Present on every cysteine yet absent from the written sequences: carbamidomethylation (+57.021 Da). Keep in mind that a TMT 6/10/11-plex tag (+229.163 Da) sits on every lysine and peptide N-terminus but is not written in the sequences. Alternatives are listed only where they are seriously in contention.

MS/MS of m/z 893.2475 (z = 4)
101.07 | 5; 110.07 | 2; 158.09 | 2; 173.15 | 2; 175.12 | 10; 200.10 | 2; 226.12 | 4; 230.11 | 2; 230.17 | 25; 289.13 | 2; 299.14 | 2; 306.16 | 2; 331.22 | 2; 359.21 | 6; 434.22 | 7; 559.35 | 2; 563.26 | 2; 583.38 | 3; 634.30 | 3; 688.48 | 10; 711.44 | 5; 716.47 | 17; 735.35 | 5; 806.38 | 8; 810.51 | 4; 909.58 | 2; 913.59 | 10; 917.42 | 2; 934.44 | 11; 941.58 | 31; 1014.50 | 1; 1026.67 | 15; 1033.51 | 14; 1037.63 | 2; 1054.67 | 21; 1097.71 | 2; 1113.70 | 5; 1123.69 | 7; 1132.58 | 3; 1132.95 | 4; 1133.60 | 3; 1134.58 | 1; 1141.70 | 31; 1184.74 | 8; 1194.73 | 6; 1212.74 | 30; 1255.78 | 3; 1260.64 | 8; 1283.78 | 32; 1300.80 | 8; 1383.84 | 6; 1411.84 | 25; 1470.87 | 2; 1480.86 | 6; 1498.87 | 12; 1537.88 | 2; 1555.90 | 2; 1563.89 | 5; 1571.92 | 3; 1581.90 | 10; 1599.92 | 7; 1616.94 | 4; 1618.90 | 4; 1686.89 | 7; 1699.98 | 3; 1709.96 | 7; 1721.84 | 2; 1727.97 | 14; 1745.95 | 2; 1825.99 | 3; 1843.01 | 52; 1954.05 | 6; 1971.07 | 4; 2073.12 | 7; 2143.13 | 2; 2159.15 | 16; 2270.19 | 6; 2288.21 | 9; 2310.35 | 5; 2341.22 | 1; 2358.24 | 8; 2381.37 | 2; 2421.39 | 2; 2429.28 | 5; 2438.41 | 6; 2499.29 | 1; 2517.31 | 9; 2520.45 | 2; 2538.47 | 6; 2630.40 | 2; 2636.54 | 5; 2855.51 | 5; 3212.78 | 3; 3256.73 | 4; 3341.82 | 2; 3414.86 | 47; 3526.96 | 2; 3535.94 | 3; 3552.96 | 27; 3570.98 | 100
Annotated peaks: {"y14": 1843.01, "b8": 1283.78, "b4": 941.58, "b6": 1141.70, "b7": 1212.74, "b9": 1411.84, "whole tag": 230.17, "b5": 1054.67, "b2": 716.47, "y17": 2159.15, "a5": 1026.67, "b12": 1727.97, "y9": 1033.51, "b10": 1498.87, "y8": 934.44, "a4": 913.59, "y1": 175.12, "b11-H2O": 1581.90, "a2": 688.48, "y19": 2358.24, "y7": 806.38, "y11": 1260.64, "a7": 1184.74, "b6-H2O": 1123.69, "b11": 1599.92, "y3": 434.22, "b12-H2O": 1709.96, "b7-H2O": 1194.73, "b16": 2438.41, "b1": 359.21, "y15-NH3": 1954.05, "a9": 1383.84, "b10-H2O": 1480.86, "y18-NH3": 2270.19, "a6": 1113.70, "b18": 2636.54, "y20": 2429.28, "internal-QPQK": 711.44, "immonium Q": 101.07, "y6": 735.35, "b15": 2310.35, "internal-PQ": 226.12, "internal-PQKQV": 810.51, "y15": 1971.07, "y5": 634.30, "internal-KPQ": 583.38, "y10": 1132.58, "y14-NH3": 1825.99, "a8": 1255.78, "a11": 1571.92, "a12": 1699.98, "internal-PQKQVV": 909.58, "y13": 1745.95, "y2-NH3": 289.13, "b17-NH3": 2520.45, "internal-AQ": 200.10, "b16-NH3": 2421.39, "a1": 331.22, "y1-NH3": 158.09, "y8-NH3": 917.42, "y2": 306.16, "b5-NH3": 1037.63, "internal-TQ": 230.11, "a10": 1470.87, "y4": 563.26, "y19-NH3": 2341.22, "y21-NH3": 2499.29}
Ranking:
- EKPQISAAQSTQPQKQVVQATAEQMR - 0.99
Modified residues: only the fixed ones; Elemental formula: C144[13C]12H264N41[15N]3O48S; Monoisotopic mass: 3568.9604 Da; Error: +0.1 ppm; Bond coverage: 23 of 25; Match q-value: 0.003; Protein: Ubiquitin-associated protein 2 (UBAP2, Q5T6F2); Protein's organism: Homo sapiens; Residues the ladder does not order: P3-Q4, Q14-K15

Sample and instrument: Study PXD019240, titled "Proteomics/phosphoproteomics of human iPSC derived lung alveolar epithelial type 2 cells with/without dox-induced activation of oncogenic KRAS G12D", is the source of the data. The sample was obtained from Homo sapiens. The sample: strain: iPSC line with NKX2-1 GFP and SFTPC tdTomato reporters; material: iPSC-derived alveolar epithelial type 2 cells; genotype: doxycycline-inducible KRAS G12D in AAVS1; extract: whole proteome; tmt mix: doxycycline vs vehicle. Protein digestion was performed with trypsin. Note that the instrument was Q Exactive HF-X. The software merged each recognised isotope cluster into one peak at charge 1.